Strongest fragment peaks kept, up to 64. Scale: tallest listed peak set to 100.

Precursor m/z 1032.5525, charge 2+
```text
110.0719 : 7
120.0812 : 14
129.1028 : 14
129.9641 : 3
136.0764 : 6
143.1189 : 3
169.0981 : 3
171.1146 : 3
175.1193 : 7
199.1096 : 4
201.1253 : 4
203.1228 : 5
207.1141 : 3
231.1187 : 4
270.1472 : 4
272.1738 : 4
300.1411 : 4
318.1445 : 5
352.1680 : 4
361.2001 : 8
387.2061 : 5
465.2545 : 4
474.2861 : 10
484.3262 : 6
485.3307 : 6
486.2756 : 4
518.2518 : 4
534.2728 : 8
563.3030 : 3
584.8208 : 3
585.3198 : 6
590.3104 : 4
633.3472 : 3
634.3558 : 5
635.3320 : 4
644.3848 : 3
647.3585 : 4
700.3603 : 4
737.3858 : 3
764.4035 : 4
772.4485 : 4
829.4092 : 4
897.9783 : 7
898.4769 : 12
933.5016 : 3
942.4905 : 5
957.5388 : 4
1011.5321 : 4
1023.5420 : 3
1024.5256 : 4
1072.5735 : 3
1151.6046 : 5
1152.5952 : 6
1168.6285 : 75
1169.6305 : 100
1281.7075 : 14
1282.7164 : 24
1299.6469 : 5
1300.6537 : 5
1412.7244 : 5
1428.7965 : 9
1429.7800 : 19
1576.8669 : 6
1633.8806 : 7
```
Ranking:
1. TPAPATLLEEVIEHYQPR (99%)
Formula: C93H146N24O29 | Calculated mass: 2063.0688 Da | Error: +10.5 ppm | Backbone bonds with an ion: 11 of 17 | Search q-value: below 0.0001 | Residues whose order the peaks leave open: T1-P2, P4-L7, Y15-Q16
Annotated peaks: y15++ iso1 898.48 | y1+ 175.12 | y15++ 897.98 | imm(H) 110.07 | imm(Y) 136.08 | y9-H2O+ 1152.60 | y10+ iso1 1300.65 | y11+ 1412.72 | y7+ 942.49 | y10+ 1299.65 | b7-H2O+ 634.36 | y6+ 829.41 | b2+ 199.11 | y5+ 700.36 | b3+ 270.15 | y8-NH3+ 1024.53 | y2+ 272.17 | y4+ 563.30 | y16++ 933.50 | a2+ 171.11 | b10+ 1023.54
Further peaks fit a co-eluting peptide: VMSLGFFLPNGQQAVIWR [z=2] - b2+ 231.12 | y2+ 361.20 | y3+ 474.29 | b6+ 635.33 | y6+ 772.45 | y8+ 957.54 | y10+ 1168.63 | y12+ 1428.80

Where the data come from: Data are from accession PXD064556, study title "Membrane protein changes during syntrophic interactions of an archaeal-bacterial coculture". Species listed for the study: Nitratidesulfovibrio vulgaris str. Hildenborough and Methanococcus maripaludis S2. Experimental condition: material: whole cells; medium: CCMA medium, anaerobic, 37 °C; time: stationary phase. Proteolysis: trypsin. Acquisition: HCD on Orbitrap Exploris 480.